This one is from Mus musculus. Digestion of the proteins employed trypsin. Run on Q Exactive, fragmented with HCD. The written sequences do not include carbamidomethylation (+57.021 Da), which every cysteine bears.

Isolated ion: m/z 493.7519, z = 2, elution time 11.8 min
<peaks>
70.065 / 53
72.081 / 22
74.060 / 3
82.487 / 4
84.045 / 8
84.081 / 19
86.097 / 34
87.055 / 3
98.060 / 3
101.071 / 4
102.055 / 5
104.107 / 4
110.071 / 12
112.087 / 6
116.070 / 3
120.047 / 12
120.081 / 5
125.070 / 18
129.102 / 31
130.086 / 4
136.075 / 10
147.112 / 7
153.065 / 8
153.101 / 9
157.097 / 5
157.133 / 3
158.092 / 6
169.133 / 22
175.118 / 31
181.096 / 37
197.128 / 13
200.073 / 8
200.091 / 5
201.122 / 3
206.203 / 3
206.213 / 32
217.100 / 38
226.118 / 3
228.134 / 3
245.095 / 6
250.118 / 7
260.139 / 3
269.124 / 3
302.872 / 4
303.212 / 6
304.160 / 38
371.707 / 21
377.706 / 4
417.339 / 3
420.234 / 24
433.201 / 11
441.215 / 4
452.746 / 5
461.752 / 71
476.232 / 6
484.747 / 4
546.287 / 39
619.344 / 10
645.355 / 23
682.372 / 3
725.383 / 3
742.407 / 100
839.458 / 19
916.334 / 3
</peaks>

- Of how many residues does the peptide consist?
  Residues: 8.

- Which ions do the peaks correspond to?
  y1 +R (175.118) | y2 +E (304.160) | y3 +E (433.201) | y4 +L (546.287) | y5 +V (645.355) | y6 +P (742.407) | y6++ (371.707) | y7 +P (839.458) | y7++ (420.234) | b2 +M(ox)P (245.095) | b4 +PV (441.215) | y1-NH3 (158.092) | y6-NH3 (725.383) | b2-CH4SO (181.096) | b6-CH4SO (619.344) | a1 (120.047) | a2 (217.100) | precursor-CH4SO++ (461.752) | precursor-H2O++ (484.747) | internal-PV-CO (169.133) | internal-PV (197.128) | Imm-P (70.065) | Imm-V (72.081) | Imm-E-H2O (84.045) | Imm-L/I (86.097) | Imm-E (102.055) | Imm-R-NH3 (112.087)

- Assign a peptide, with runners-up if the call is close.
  {"M(ox)PPVLEER": "very strong, 99%"}

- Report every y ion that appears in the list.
  y1, y2, y3, y4, y5, y6 and y7.